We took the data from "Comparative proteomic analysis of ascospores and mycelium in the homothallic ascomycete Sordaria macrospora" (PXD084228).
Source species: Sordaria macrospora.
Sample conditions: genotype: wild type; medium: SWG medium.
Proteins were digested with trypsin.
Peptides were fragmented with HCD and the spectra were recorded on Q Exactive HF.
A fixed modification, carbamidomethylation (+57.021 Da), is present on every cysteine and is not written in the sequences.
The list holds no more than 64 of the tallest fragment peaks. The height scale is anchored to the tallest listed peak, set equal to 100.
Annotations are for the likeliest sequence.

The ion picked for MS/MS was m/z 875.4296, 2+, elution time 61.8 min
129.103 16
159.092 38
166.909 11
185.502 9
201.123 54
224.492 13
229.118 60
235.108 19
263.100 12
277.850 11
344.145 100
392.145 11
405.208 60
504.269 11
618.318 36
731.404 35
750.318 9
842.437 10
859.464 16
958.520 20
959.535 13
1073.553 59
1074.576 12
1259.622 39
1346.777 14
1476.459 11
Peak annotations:
m/z 405.208: y4
m/z 504.269: y5
m/z 618.318: y6
m/z 731.404: y7
m/z 859.464: y8
m/z 958.520: y9
m/z 1073.553: y10
m/z 1259.622: y11
m/z 229.118: b2
m/z 344.145: b3
m/z 129.103: y1-H2O
m/z 842.437: y8-NH3
m/z 201.123: a2
m/z 235.108: int DF-CO
m/z 263.100: int DF
m/z 392.145: int EDF
m/z 159.092: W immonium
Candidates:
- VEDFWDVQLNVSGNK, 99%
Chemical formula: C78H116N20O26 | Theoretical neutral mass: 1748.8370 Da | Precursor error: +4.4 ppm | Matched intensity: 85% | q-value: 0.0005 | Source protein: ubiquitinyl hydrolase 1 (SMACR_02643, A0A8S9A397) | Species: Sordaria macrospora | Measured neutral mass: 1748.845 Da | Order not fixed by the main ion series: V1-E2, S12-K15